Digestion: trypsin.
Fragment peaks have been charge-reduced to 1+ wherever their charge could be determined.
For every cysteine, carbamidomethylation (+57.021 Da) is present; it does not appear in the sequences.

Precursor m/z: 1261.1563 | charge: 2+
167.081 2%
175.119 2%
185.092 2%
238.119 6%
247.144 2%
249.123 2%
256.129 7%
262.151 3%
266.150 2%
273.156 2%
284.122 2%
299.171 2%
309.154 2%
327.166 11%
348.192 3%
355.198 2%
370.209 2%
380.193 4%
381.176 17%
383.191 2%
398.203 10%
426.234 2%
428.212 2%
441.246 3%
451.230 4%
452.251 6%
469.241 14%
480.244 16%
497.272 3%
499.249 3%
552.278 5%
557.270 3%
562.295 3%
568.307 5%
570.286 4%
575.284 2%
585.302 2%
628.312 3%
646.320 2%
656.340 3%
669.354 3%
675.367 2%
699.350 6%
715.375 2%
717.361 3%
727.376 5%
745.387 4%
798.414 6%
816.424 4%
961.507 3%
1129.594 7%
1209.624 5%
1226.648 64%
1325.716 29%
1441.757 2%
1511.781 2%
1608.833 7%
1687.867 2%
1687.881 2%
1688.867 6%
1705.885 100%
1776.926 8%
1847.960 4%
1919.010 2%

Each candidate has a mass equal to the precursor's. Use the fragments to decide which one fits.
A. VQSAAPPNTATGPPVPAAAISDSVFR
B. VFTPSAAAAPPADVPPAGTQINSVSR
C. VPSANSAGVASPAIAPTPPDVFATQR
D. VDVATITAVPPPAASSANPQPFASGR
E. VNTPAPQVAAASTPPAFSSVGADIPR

B, that is, VFTPSAAAAPPADVPPAGTQINSVSR.

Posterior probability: 0.99
Annotation:
175.119  y1+
262.151  y2+
562.295  y5+
961.507  y9+
1129.594  y11+
1226.648  y12+
1325.716  y13+
1511.781  y15+
1608.833  y16+
1705.885  y17+
1776.926  y18+
1847.960  y19+
1919.010  y20+
247.144  b2+
348.192  b3+
745.387  b8+
816.424  b9+
1209.624  y12-NH3+
1687.881  y17-H2O+
1688.867  y17-NH3+
585.302  b6-H2O+
656.340  b7-H2O+
727.376  b8-H2O+
798.414  b9-H2O+
167.081  internal PS-H2O
185.092  internal PS
238.119  internal PSA-H2O
249.123  internal FT
256.129  internal PSA
266.150  internal APP
284.122  internal PAD
327.166  internal PSAA
381.176  internal PPAD
383.191  internal PADV
398.203  internal PSAAA
469.241  internal PSAAAA
480.244  internal PPADV
552.278  internal PPAGTQ
568.307  internal PAGTQI